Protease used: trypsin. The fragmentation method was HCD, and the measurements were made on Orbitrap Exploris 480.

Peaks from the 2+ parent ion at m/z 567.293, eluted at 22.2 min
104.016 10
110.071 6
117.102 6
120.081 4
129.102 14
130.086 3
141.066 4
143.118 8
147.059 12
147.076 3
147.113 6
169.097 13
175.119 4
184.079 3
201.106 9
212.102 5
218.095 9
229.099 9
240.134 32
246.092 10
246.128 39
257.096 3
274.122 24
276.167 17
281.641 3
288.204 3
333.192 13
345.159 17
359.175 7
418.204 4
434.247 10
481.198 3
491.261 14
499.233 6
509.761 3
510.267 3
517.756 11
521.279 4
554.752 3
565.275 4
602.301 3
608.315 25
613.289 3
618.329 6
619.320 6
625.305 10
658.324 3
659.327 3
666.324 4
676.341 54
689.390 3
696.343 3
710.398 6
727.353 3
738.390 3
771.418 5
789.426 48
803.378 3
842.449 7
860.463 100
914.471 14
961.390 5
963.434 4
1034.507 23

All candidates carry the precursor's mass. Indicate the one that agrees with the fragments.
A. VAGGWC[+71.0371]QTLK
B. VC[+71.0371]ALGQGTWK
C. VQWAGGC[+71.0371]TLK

Answer B: VC[+71.0371]ALGQGTWK. b and y ions with a match: 3 for A, 11 for B and 3 for C.

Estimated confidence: probable
Interpreted peaks:
129.102 y1-18
130.086 y1-17
147.113 y1
218.095 internal C[+71.0371]A-28
246.092 internal C[+71.0371]A
246.128 a2
274.122 b2
333.192 y2
345.159 b3
359.175 internal C[+71.0371]AL
491.261 y4
517.756 y9^2
619.320 y5
658.324 y6-18
676.341 y6
771.418 y7-18
789.426 y7
842.449 y8-18
860.463 y8
1034.507 y9